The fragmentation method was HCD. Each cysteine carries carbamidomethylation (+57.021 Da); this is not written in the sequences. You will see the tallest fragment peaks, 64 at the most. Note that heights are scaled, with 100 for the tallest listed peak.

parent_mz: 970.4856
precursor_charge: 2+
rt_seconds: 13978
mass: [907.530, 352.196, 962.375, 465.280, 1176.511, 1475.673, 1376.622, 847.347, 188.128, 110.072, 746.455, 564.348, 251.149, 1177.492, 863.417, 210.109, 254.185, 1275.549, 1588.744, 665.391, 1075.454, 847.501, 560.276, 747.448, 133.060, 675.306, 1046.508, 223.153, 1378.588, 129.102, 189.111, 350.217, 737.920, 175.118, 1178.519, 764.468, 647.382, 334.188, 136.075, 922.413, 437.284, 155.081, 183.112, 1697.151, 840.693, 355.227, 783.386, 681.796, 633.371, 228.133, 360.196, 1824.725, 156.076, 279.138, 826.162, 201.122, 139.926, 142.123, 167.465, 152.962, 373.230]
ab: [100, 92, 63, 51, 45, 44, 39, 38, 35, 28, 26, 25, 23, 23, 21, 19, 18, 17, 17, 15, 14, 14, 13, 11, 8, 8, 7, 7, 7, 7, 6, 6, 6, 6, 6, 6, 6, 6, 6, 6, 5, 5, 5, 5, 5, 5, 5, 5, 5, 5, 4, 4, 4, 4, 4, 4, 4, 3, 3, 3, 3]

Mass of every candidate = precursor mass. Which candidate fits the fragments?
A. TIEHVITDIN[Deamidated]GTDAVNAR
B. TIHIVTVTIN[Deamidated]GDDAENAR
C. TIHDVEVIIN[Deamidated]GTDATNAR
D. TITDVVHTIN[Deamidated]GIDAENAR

B
b and y ions matched in the spectrum: 3 for A, 16 for B, 4 for C and 5 for D.

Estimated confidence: 99%
Peak annotations:
110.072,imm H
175.118,y1
183.112,int. VT-H2O
201.122,int. VT
223.153,int. IH-CO
251.149,int. IH
334.188,b3-H2O
350.217,int. HIV
352.196,b3
360.196,y3
437.284,a4
465.280,b4
560.276,y5
564.348,b5
647.382,b6-H2O
665.391,b6
675.306,y6
746.455,b7-H2O
764.468,b7
847.347,y8
847.501,b8-H2O
863.417,y16 2+
962.375,y9
1075.454,y10
1176.511,y11
1376.622,y13
1475.673,y14